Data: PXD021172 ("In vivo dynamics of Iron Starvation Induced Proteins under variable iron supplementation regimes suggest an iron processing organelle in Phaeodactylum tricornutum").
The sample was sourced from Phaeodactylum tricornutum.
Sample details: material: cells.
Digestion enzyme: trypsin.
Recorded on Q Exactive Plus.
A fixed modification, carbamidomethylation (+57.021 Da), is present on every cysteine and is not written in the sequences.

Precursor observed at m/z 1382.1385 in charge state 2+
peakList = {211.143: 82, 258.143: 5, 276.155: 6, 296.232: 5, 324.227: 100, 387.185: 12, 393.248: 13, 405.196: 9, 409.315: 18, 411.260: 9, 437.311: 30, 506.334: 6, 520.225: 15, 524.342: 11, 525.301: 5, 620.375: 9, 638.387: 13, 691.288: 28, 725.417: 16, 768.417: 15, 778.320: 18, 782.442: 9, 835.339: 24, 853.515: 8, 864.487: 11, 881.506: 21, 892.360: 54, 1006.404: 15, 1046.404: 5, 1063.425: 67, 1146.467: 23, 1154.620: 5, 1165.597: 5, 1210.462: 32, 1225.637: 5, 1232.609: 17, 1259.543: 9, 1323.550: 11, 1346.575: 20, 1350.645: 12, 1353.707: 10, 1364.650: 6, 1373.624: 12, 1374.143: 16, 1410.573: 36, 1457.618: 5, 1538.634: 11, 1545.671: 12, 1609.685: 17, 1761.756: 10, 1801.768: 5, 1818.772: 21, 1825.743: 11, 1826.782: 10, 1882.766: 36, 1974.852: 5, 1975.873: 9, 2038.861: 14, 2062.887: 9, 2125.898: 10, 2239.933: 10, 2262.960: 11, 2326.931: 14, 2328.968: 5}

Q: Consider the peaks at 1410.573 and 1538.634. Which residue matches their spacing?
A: The match is glutamine (Q): gap 128.061, residue mass 128.059.

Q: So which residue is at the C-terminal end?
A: Lysine (K).

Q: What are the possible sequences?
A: IPIISNSGVGSEAQSLM(ox)GNGGSGNDEEK
P(correct): 0.99

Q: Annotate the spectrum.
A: 211.143 is b2, 258.143 is y2-H2O, 276.155 is y2, 296.232 is a3, 324.227 is b3, 387.185 is y3-H2O, 405.196 is y3, 409.315 is a4, 411.260 is int PIIS, 437.311 is b4, 506.334 is b5-H2O, 520.225 is y4, 524.342 is b5, 525.301 is int PIISN, 620.375 is b6-H2O, 638.387 is b6, 691.288 is y6, 725.417 is b7, 778.320 is y7, 782.442 is b8, 835.339 is y8, 853.515 is a9, 864.487 is b9-NH3, 881.506 is b9, 892.360 is y9, 1006.404 is y10, 1046.404 is y11-NH3, 1063.425 is y11, 1146.467 is y12-CH4SO, 1210.462 is y12, 1225.637 is b13, 1259.543 is y13-CH4SO, 1323.550 is y13, 1346.575 is y14-CH4SO, 1353.707 is b14, 1373.624 is precursor-NH3++, 1410.573 is y14, 1538.634 is y15, 1545.671 is y16-CH4SO, 1609.685 is y16, 1761.756 is y18-CH4SO, 1818.772 is y19-CH4SO, 1825.743 is y18, 1882.766 is y19, 1974.852 is y21-CH4SO, 2038.861 is y21, 2125.898 is y22, 2239.933 is y23, 2262.960 is y24-CH4SO

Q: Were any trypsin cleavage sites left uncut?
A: It has none.